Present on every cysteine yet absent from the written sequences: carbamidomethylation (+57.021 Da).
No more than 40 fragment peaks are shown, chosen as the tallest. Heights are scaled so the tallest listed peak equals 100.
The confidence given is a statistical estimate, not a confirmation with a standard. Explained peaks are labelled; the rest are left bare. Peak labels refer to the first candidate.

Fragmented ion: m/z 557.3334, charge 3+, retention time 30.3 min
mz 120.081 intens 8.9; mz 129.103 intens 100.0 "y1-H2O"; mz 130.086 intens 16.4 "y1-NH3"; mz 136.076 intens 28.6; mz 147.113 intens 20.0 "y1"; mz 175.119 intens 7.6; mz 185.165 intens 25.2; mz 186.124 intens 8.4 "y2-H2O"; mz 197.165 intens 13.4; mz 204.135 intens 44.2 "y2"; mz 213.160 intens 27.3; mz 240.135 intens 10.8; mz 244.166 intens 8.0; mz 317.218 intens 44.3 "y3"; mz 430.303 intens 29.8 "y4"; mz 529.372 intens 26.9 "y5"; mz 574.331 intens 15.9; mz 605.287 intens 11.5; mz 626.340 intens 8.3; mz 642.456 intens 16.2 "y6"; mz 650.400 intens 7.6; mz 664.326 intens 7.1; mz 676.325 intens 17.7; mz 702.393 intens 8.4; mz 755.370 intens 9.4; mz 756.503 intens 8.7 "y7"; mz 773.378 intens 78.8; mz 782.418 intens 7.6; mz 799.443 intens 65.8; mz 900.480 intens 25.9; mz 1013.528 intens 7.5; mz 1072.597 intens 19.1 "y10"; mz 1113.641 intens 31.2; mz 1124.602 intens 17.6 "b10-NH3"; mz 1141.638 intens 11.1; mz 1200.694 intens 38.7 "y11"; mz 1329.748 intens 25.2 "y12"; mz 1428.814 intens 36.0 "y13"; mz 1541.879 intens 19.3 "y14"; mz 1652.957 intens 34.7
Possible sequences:
  KIVEKDNSNLVILGK, probability 0.99
PTMs: none
Elemental formula: C74H132N20O23
Precursor mass error: +0.6 ppm
Protein: Probable electron transfer flavoprotein subunit beta (CAALFM_CR09510CA, A0A1D8PTZ6)
Residues: 114-128
Order not fixed by the main ion series: D6-S8

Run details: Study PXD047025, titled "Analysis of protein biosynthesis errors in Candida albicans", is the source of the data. Derived from Candida albicans. Recorded for this sample: strain: T0; genotype: wild type; material: cells; medium: YPD; time: exponential phase (OD 1.0-1.5). Enzyme used for proteolysis: trypsin. Instrument of acquisition: Q Exactive.